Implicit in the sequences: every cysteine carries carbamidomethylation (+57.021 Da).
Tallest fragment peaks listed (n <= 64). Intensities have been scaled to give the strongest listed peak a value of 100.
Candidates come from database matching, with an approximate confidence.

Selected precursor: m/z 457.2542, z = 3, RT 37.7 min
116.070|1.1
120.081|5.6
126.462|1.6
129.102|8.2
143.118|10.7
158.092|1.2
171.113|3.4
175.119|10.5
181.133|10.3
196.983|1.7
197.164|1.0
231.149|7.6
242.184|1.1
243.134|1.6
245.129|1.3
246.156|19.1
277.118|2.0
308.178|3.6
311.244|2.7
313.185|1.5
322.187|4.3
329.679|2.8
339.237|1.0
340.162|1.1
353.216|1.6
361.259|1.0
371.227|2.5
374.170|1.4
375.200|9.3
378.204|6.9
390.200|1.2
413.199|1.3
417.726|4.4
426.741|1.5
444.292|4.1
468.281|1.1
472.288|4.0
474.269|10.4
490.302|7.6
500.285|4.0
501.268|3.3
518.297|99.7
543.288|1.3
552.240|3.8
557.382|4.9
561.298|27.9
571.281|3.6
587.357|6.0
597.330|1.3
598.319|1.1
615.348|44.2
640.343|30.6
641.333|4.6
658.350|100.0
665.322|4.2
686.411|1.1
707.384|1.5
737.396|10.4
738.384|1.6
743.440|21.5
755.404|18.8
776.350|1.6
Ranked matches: {"KIEFPPPSVEAR": "almost certain"}
PTMs: none | Chemical formula: C63H100N16O18 | Mass error: +0.5 ppm | Intensity explained: 79% | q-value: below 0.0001 | Source protein: 26S proteasome regulatory subunit 8 homolog (SMACR_04125, A0A8S8ZHT0) | Protein positions: 297-308 | Species: Sordaria macrospora | Neutral mass: 1368.741 Da | Order taken from the database: K1-I2
Identified fragments:
120.081,F immonium
158.092,y1-NH3
175.119,y1
242.184,b2
243.134,internal IE
245.129,internal FP
246.156,y2
277.118,internal EF
308.178,b5^2
329.679,y6^2
353.216,b3-H2O
371.227,b3
374.170,internal EFP
375.200,y3
378.204,y7^2
390.200,internal IEF
417.726,y8-H2O^2
474.269,y4
490.302,a4
500.285,b4-H2O
501.268,b4-NH3
518.297,b4
543.288,y5-H2O
561.298,y5
587.357,a5
598.319,b11^2
615.348,b5
640.343,y6-H2O
658.350,y6
737.396,y7-H2O
738.384,y7-NH3
755.404,y7

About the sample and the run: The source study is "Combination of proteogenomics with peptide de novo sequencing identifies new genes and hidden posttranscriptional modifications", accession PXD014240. The sample under study is from Sordaria macrospora. Sample details: strain: R19027 (wild type); genotype: wild type; genome: PRJNA391581; material: mycelium; time: 7 days; medium: BMM liquid medium; method: trypsin digestion, pH 8. Cleavage enzyme: trypsin.